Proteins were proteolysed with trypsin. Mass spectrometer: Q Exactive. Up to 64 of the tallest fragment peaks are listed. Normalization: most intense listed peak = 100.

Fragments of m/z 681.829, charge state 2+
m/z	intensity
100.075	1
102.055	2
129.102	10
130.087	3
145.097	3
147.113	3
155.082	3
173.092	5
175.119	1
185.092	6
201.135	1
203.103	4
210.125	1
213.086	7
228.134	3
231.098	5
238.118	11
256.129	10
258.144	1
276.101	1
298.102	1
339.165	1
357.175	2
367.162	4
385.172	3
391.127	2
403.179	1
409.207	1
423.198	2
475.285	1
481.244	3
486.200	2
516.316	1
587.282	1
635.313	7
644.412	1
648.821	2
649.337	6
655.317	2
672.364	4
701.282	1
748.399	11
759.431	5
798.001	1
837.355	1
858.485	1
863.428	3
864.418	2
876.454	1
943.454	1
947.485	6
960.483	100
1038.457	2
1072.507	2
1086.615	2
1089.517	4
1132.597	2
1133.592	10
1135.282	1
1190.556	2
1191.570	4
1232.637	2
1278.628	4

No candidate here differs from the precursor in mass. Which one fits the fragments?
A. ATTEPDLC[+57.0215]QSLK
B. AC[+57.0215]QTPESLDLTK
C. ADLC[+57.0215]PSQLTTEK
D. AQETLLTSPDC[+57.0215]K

Option A. The counts of b and y ions that match are 10 for A, 1 for B, 1 for C and 1 for D.

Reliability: 99%
What each peak is: imm(E) 102.06, y1-H2O 129.10, y1-NH3 130.09, a2 145.10, y1 147.11, b2-H2O 155.08, b2 173.09, internal-PD-CO 185.09, internal-TT 203.10, internal-PD 213.09, internal-TE 231.10, b3-H2O 256.13, b4-H2O 385.17, b4 403.18, y4 475.29, internal-PDLC[+57.0215] 486.20, y10-NH3(2+) 587.28, y5 635.31, y6 748.40, y7 863.43, y8-NH3 943.45, y8 960.48, y9-NH3 1072.51, y9 1089.52, y10 1190.56